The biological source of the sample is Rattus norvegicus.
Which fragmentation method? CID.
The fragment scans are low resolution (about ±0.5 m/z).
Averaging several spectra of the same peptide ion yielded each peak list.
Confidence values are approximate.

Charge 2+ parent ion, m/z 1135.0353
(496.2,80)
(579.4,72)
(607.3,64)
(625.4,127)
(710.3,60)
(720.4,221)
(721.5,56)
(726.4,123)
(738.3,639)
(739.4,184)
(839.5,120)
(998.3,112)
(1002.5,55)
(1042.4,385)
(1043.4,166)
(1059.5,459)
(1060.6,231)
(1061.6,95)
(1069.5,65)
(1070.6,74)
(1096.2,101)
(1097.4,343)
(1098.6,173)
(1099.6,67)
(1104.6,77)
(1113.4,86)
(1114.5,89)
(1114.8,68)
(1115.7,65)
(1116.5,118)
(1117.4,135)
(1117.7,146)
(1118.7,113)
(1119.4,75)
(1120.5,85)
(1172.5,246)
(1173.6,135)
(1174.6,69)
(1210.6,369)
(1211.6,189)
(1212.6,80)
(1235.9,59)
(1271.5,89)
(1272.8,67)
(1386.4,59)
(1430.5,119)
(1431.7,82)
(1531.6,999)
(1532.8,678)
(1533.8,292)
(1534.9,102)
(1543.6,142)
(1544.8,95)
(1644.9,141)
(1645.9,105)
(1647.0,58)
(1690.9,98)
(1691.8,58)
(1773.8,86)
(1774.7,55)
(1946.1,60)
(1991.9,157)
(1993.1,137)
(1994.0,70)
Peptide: ADHGDELPYVIGYLFWDMK, confident
Calculated mass: 2268.0561 Da; Matched intensity: 68%; Cleavages seen: 12 of 18; Protein match: Pyrethroid hydrolase Ces2e (Ces2e, G3V7J5)
Fragment ions: y4 (579.4), y5 (726.4), y6 (839.5), y7 (1002.5), y8 (1059.5), y9 (1172.5), y10 (1271.5), y12 (1531.6), y13 (1644.9), y14 (1773.8), y16 (1946.1), b5 (496.2), b6 (625.4), b7 (738.3), b9 (998.3), b10 (1097.4), b11 (1210.6), b13 (1430.5), b14 (1543.6), b15 (1690.9), b17 (1991.9), b6-H2O (607.3), b7-H2O (720.4), a7 (710.3), a10 (1069.5), y17++ or y8-NH3 (1042.4), b7-H2O isotope (721.5), b7 isotope (739.4), y8 isotope (1060.6), b10 isotope (1098.6), y9 isotope (1173.6), b11 isotope (1211.6), b13 isotope (1431.7), y13 isotope (1645.9), b15 isotope (1691.8), y14 isotope (1774.7), b17 isotope (1993.1)